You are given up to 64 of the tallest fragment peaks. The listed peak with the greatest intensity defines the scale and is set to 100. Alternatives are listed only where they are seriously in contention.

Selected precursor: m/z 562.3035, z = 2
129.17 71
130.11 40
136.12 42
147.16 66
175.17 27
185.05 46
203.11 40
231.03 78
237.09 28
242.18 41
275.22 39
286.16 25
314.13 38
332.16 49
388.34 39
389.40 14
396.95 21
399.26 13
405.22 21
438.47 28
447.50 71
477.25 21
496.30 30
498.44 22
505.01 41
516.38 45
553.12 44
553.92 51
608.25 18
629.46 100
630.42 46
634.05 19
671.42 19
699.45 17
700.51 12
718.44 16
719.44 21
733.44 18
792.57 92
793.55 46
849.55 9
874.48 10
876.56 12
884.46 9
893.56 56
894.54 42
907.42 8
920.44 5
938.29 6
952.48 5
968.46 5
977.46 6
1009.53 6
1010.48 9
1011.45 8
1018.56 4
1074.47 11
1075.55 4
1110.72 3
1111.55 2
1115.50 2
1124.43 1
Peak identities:
| m/z | ion |
|---|---|
| 129.17 | y_1-18 |
| 136.12 | immonium Y |
| 147.16 | y_1 |
| 203.11 | a_2 |
| 231.03 | b_2 |
| 275.22 | y_2 |
| 314.13 | b_3-18 |
| 332.16 | b_3 |
| 388.34 | y_3 |
| 389.40 | y_3+i |
| 396.95 | y_6^2 |
| 438.47 | y_7-18^2 |
| 447.50 | y_7^2 |
| 477.25 | b_4-18 |
| 505.01 | y_8^2 |
| 516.38 | y_4 |
| 553.12 | p-18^2 |
| 608.25 | b_5 |
| 629.46 | y_5 |
| 630.42 | y_5+i |
| 792.57 | y_6 |
| 793.55 | y_6+i |
| 849.55 | b_7 |
| 876.56 | y_7-17 |
| 893.56 | y_7 |
| 977.46 | b_8 |
Call: DDTYLQLKK 99%
Modifications: none
Molecular formula: C50H82N12O17
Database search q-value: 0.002
Protein: Pleckstrin homology domain-containing family A member 7 (Plekha7, Q3UIL6)
Protein positions: 650-658
Precursor neutral mass: 1122.592 Da
Peptide ends: one end was not made by the enzyme
Residues whose order the peaks leave open: none

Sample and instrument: The sample was obtained from Mus musculus. Recorded for this sample: strain: TX1072 female embryonic stem cell line or derived clone; material: embryonic stem cell nuclear extract; extract: anti-FLAG immunoprecipitation, on-bead digest. Digestion enzyme: trypsin. Instrument and fragmentation method: Orbitrap Fusion, HCD. Low-resolution MS/MS; allow 0.5 m/z on fragment masses.